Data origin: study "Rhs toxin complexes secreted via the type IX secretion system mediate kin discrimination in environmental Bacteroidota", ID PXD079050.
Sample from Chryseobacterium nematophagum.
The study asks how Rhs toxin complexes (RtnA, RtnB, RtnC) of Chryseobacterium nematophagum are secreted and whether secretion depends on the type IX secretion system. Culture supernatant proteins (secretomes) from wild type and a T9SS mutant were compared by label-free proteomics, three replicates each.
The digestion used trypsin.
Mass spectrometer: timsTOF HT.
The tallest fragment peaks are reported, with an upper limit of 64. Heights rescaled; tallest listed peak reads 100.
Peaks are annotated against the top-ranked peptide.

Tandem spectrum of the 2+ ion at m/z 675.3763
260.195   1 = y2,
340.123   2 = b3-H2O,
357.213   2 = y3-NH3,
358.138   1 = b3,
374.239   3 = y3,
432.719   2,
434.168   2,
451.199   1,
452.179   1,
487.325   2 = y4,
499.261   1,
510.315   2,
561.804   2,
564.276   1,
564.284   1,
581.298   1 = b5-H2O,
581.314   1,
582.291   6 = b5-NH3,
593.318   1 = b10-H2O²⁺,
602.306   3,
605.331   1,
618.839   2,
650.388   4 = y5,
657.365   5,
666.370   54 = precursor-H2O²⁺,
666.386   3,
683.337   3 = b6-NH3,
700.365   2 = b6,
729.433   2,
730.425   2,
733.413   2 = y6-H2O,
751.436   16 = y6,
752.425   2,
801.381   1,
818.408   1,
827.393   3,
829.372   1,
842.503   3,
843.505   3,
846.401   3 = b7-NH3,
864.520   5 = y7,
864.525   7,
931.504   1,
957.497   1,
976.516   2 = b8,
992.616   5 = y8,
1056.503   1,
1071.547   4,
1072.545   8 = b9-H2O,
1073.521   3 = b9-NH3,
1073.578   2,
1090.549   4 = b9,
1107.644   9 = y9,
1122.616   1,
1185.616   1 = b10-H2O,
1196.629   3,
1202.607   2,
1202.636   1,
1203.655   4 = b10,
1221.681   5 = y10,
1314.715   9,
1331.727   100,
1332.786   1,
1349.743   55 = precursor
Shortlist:
1. QNDKLTYINIK: very high, 99%
Calculated mass: 1348.7351 Da | Mass error: +2.2 ppm | Share of listed intensity explained: 53% | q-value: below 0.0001 | Protein: Peptidase M12A domain-containing protein (D1632_10425, A0A3M7LB54) | Organism: Chryseobacterium nematophagum | Measured neutral mass: 1348.738 Da